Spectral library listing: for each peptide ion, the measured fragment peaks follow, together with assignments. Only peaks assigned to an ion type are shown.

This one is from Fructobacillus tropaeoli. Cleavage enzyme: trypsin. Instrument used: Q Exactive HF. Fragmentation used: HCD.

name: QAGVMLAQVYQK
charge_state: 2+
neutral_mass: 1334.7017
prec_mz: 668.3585
ions:
  72.081: 100  # Imm-V
  84.045: 25  # Imm-Q-NH3
  84.081: 34  # Imm-K-NH3
  86.097: 91  # Imm-L/I
  101.071: 38  # a1
  104.053: 14  # Imm-M
  129.102: 93  # y1-H2O
  130.087: 19  # y1-NH3
  136.076: 24  # Imm-Y
  147.113: 33  # y1
  172.108: 38  # a2
  182.092: 20  # b2-H2O
  183.077: 13  # b2-NH3
  200.103: 52  # b2
  228.135: 8  # int QV
  239.116: 9  # b3-H2O
  257.125: 20  # b3
  257.161: 15  # y2-H2O
  258.145: 19  # y2-NH3
  275.171: 14  # y2
  292.129: 14  # int YQ
  299.172: 13  # int AQV
  338.182: 13  # b4-H2O
  339.166: 52  # b4-NH3
  356.194: 9  # b4
  438.234: 42  # y3
  469.223: 9  # b5-H2O
  470.208: 16  # b5-NH3
  537.302: 12  # y4
  736.395: 16  # y6
Conf.: very strong

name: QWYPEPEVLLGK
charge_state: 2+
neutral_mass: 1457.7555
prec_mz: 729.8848
ions:
  70.066: 39  # Imm-P
  72.081: 40  # Imm-V
  84.045: 5  # Imm-E-H2O
  84.081: 10  # Imm-K-NH3
  86.097: 46  # Imm-L/I
  101.071: 12  # a1
  129.102: 13  # y1-H2O
  136.076: 100  # Imm-Y
  147.113: 11  # y1
  186.124: 10  # y2-H2O
  199.107: 16  # int PE-CO
  204.134: 23  # y2
  227.102: 35  # int PE
  287.150: 41  # a2
  297.134: 31  # b2-H2O
  298.115: 15  # b2-NH3
  315.144: 28  # b2
  317.218: 12  # y3
  326.170: 13  # int PEV
  430.299: 12  # y4
  439.256: 10  # int PEVL
  453.200: 5  # int PEPE
  460.198: 14  # b3-H2O
  478.209: 13  # b3
  552.261: 5  # int PEPEV
  665.345: 6  # int PEPEVL
  755.463: 20  # y7
Conf.: very strong

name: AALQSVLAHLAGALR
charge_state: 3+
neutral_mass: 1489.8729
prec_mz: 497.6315
ions:
  72.081: 17  # Imm-V
  84.045: 5  # Imm-Q-NH3
  86.097: 100  # Imm-L/I
  101.071: 8  # Imm-Q
  110.071: 11  # Imm-H
  115.087: 17  # a2
  143.081: 12  # b2
  157.134: 6  # int AL-CO
  159.113: 5  # int SV-CO
  175.118: 7  # y1
  185.128: 3  # int AL
  187.107: 6  # int SV
  209.103: 3  # int AH
  216.098: 3  # int QS
  242.150: 8  # int LQ
  256.165: 4  # b3
  297.154: 3  # int QSV-H2O
  300.191: 5  # int SVL
  315.165: 3  # int QSV
  322.187: 3  # int LAH
  416.260: 6  # y4
  487.298: 12  # y5
  554.333: 2  # y11^2+
  600.380: 10  # y6
  609.857: 3  # y12-NH3^2+
  737.443: 5  # y7
  808.471: 3  # y8
Conf.: very strong